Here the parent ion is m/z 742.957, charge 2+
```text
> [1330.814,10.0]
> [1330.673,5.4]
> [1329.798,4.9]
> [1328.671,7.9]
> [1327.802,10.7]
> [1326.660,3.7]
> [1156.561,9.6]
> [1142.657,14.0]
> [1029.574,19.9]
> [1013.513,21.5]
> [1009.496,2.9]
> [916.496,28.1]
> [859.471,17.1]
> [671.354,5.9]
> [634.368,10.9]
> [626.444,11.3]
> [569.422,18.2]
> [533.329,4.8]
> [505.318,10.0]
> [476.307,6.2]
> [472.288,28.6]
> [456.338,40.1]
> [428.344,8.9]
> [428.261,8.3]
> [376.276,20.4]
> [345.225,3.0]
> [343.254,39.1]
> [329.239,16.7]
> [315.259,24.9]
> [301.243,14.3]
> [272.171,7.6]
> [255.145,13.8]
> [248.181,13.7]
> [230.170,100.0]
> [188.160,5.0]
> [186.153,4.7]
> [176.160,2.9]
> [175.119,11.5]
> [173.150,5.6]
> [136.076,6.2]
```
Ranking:
1) [TMT6plex]-LILGPQEEK[TMT6plex]	almost certain
Chemical formula: C62[13C]8H119N13[15N]2O19; Theoretical neutral mass: 1483.9016 Da; Cleavages seen: 6 of 8; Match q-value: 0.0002; Organism: Homo sapiens; Observed mass: 1483.899 Da
What each peak is:
ion	m/z
y1	376.276
y2	505.318
y5	859.471
y6	916.496
y7	1029.574
y8	1142.657
b1	343.254
b2	456.338
b3	569.422
b4	626.444
a1	315.259
a2	428.344
cleaved tag	230.170
Further peaks fit a co-eluting peptide: [TMT6plex]-VFGTYTDVTPR/2 at m/z 742.90, with y1 175.119, y2 272.171, y4 472.288, b2 476.307, b3 533.329, y9 1009.496, b7 1013.513, y10 1156.561

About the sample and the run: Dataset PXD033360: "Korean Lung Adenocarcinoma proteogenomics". The specimen is from Homo sapiens. Sample conditions: material: lung tissue; clinical group: never-smoker lung adenocarcinoma without EGFR or ALK alteration; extract: tryptic peptides, high-pH reversed-phase fraction, global proteome; fraction: 10. Cleaved with trypsin. MS instrument: Q Exactive | fragmentation: HCD.